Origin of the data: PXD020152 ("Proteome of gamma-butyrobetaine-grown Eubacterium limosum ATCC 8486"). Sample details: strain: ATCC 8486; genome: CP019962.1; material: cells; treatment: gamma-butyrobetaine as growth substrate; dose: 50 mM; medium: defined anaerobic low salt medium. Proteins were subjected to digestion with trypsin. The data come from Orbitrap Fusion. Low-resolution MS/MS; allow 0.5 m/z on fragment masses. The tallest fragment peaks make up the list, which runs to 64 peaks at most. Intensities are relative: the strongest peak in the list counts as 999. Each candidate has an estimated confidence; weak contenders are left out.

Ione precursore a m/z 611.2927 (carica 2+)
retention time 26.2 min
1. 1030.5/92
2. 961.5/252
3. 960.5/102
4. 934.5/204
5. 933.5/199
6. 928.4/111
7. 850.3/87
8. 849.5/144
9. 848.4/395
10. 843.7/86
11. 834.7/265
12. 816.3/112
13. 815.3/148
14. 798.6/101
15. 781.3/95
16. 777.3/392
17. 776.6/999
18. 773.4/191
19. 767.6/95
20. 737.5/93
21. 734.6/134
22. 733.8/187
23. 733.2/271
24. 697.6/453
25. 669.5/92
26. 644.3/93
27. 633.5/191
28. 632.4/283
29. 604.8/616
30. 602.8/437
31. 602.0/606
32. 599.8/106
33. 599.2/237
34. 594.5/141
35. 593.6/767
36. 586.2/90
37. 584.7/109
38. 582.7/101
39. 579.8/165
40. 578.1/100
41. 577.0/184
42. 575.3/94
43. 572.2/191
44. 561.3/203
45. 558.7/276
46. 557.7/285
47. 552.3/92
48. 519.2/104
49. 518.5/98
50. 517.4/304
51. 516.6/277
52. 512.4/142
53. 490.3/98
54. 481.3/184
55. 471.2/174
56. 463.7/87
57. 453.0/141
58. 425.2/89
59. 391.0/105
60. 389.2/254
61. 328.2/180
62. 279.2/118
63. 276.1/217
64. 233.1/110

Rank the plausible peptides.
EMIDTNEITR
Confidence in the match: almost certain, 99%

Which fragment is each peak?
233.1 -> a(2)+ | 276.1 -> y(2)+ | 389.2 -> y(3)+ | 471.2 -> b(4)-H2O+ | 481.3 -> y(8)++ | 572.2 -> b(5)-H2O+ | 602.0 -> prec-H2O++ | 632.4 -> y(5)+ | 815.3 -> b(7)-H2O+ | 848.4 -> y(7)+ | 849.5 -> y(7)+ isotope | 928.4 -> b(8)-H2O+ | 961.5 -> y(8)+

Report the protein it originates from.
ATPase (B2M23_10095, A0AAC9QTZ6), residues 82 to 91 (other genes whose proteins hold it: 1).

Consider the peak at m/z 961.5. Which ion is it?
The ion at m/z 961.5 is y(8)+, corresponding to the last 8 residues (IDTNEITR), charge 1+.